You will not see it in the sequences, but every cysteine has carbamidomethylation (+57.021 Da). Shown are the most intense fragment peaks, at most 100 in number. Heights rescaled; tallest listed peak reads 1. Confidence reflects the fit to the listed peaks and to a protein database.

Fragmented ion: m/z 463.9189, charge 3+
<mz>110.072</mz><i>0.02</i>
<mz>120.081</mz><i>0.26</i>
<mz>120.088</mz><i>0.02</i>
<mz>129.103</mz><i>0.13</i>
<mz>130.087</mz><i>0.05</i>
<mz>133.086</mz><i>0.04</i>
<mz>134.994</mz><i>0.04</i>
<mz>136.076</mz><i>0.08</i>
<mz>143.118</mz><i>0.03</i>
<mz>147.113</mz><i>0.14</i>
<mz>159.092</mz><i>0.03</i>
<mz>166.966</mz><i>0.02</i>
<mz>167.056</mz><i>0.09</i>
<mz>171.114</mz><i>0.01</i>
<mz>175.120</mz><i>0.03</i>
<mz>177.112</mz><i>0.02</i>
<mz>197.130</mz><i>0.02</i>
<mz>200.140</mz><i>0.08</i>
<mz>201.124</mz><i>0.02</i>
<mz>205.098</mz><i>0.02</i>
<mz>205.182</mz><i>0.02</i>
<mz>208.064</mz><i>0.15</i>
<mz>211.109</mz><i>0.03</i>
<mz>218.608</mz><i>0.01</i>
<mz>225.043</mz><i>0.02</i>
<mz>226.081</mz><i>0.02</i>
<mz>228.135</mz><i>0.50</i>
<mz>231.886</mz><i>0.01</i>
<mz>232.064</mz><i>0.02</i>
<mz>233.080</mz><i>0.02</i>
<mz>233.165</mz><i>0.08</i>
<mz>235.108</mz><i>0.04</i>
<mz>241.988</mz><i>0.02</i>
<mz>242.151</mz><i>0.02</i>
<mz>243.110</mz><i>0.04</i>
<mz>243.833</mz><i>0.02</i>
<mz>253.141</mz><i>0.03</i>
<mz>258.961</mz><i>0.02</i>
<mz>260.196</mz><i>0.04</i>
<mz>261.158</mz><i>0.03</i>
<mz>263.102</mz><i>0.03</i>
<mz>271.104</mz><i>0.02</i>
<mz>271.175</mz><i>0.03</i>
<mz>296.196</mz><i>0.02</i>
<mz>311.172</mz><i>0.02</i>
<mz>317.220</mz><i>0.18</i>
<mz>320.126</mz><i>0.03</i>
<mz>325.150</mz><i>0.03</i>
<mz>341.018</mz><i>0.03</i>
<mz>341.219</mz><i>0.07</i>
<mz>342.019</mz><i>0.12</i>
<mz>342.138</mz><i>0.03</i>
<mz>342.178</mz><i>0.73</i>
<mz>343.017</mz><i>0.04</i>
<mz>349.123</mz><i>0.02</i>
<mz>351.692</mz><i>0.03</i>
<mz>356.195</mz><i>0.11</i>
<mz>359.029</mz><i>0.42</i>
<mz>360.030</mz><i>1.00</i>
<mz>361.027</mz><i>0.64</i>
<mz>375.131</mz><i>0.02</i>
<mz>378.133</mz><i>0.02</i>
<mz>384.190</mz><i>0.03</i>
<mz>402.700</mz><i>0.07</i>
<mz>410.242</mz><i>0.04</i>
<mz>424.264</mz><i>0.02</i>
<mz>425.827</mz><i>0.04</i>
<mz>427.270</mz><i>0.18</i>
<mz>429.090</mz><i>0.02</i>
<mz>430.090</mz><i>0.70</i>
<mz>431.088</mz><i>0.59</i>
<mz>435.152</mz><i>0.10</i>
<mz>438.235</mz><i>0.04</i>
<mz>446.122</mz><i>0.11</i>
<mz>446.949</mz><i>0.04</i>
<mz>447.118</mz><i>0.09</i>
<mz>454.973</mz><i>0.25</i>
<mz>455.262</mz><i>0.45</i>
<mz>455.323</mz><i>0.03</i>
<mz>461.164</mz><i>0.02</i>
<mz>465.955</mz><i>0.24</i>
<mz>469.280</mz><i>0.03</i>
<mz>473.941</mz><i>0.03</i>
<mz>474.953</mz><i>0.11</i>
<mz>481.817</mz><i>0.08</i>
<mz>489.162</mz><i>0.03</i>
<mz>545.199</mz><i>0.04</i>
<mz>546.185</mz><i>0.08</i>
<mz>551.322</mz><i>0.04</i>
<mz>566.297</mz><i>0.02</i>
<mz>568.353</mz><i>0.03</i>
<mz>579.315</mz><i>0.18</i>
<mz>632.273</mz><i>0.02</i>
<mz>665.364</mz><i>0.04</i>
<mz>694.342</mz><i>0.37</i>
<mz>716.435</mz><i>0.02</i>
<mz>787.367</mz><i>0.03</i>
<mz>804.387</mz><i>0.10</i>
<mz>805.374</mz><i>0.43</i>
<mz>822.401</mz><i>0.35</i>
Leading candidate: VQNLLQDDFGIK - high, 99%
Mods: none
Molecular formula: C62H100N16O20
Precursor error: +3.5 ppm
Explained intensity: 43%
From protein: TIR domain-containing adapter molecule 2 (TICAM2, Q86XR7)
Protein's organism: Homo sapiens
Precursor neutral mass: 1388.735 Da
Stretches of unproven order: V1-Q2, D8-F9
Peak annotations: immonium F at 120.081 | y1-H2O at 129.103 | y1-NH3 at 130.087 | y1 at 147.113 | a2 at 200.140 | b2-NH3 at 211.109 | b2 at 228.135 | y2 at 260.196 | y3 at 317.220 | internal-DFG at 320.126 | b3-NH3 at 325.150 | internal-NLL at 341.219 | b3 at 342.178 | internal-QNL at 356.195 | internal-DDF at 378.133 | y7-H2O^2 at 402.700 | a4 at 427.270 | internal-DDFG at 435.152 | b4-NH3 at 438.235 | b4 at 455.262 | internal-QNLL at 469.280 | b5-NH3 at 551.322 | y5 at 579.315 | y6 at 694.342 | y7-H2O at 804.387 | y7-NH3 at 805.374 | y7 at 822.401

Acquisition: Derived from Homo sapiens. Digestion protease: trypsin. The data were collected using HCD fragmentation.